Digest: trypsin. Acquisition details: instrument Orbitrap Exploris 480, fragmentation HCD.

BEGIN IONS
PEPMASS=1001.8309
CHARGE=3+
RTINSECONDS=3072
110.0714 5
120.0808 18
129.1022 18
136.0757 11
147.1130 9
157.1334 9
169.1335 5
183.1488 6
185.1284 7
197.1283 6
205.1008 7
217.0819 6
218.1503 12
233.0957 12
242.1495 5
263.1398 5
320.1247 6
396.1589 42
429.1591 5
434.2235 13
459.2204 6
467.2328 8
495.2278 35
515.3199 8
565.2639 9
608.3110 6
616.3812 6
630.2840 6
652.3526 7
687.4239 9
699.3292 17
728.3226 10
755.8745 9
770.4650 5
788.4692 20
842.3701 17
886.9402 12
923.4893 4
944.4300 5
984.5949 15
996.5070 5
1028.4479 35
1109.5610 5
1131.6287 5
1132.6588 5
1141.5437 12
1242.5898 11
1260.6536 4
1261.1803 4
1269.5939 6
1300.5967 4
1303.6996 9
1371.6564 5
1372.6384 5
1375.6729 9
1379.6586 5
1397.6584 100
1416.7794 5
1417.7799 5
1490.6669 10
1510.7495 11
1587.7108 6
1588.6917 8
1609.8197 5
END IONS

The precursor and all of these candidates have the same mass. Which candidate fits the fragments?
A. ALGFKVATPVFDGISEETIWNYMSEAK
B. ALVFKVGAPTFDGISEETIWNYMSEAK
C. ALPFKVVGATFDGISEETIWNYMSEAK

(A)

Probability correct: 99%
Annotated peaks:
120.0808 imm F
129.1022 y1-18
136.0757 imm Y
147.1130 y1
157.1334 a2
185.1284 b2
218.1503 y2
242.1495 b3
320.1247 internal-FDG
434.2235 y4
459.2204 internal-PVFD
565.2639 y5
616.3812 b6
652.3526 b13(2+)
687.4239 b7
728.3226 y6
770.4650 b8-18
788.4692 b8
842.3701 y7
984.5949 b10
1028.4479 y8
1141.5437 y9
1242.5898 y10
1303.6996 b13
1416.7794 b14
1417.7799 b14 isotope
1587.7108 y13